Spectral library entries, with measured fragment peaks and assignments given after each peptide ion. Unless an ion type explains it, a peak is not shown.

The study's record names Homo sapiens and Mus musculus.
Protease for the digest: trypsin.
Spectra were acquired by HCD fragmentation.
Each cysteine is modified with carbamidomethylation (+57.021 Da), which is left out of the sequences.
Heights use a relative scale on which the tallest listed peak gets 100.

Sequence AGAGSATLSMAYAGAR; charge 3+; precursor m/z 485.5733
129.066	30	b2
136.075	100	immonium Y
158.092	12	y1-17
173.128	9	int LS-28
175.119	49	y1
187.144	22	int TL-28
191.084	14	int SM-28
201.123	8	int LS
207.113	21	int AY-28
215.139	8	int TL
219.079	8	int SM
229.128	8	y2-17
235.108	12	int AY
246.156	10	y2
257.124	7	b4
286.150	8	y3-17
303.177	47	y3
374.214	79	y4
397.184	9	b6-18
498.229	17	b7-18
516.241	10	b7
537.277	96	y5
608.314	100	y6
611.312	9	b8-18
698.344	13	b9-18
739.352	39	y7
826.386	61	y8
939.470	12	y9
ID confidence: secure

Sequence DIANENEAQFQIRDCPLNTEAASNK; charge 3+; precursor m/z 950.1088
129.102	19	y1-18
186.087	12	int AN
200.103	6	int AQ
201.123	100	a2
229.118	49	b2
244.093	10	int NE
261.156	8	y2
300.154	14	b3
315.128	9	int ANE
348.188	13	y3
414.200	6	b4
419.225	9	y4
490.261	11	y5
543.238	12	b5
720.352	7	y7
738.349	20	y13^2
794.894	13	y14^2
834.397	13	y8
850.410	6	y15-17^2
858.918	20	y15^2
930.455	10	y9-17
931.461	11	y9-17+i
932.453	46	y16^2
987.961	9	y17-17^2
996.483	33	y17^2
1032.003	60	y18^2
1044.531	12	y10
1088.018	7	y19-17^2
1096.526	33	y19^2
1145.040	11	y20-17^2
1153.546	67	y20^2
1204.568	9	y11
1209.072	10	y21-18^2
1218.067	27	y21^2
1266.578	13	y22-17^2
1275.089	43	y22^2
1302.092	14	y23-17^2
1310.602	36	y23^2
ID confidence: secure

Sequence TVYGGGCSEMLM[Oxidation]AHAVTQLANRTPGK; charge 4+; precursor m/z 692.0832
110.072	7	immonium H
129.102	23	y1-18
130.086	9	y1-17
133.043	8	immonium C(cam)
136.076	70	immonium Y
147.113	16	y1
173.128	100	a2
193.097	7	int YG-28
201.123	41	b2
221.093	12	int YG
301.189	6	y3
332.104	8	int GGGC
732.408	9	y14^2
743.420	12	y7
763.378	9	y21^3
782.379	15	y22^3
801.382	18	y23^3
805.928	10	y15^2
855.746	16	y24^3
862.474	11	y16^2
895.987	6	y17-64^2
919.491	9	y17-17^2
927.977	18	y17^2
984.539	7	y9
992.510	12	y18^2
1036.025	22	y19^2
1085.612	8	y10
1169.576	7	y23-64^2
1201.574	8	y23^2
ID confidence: secure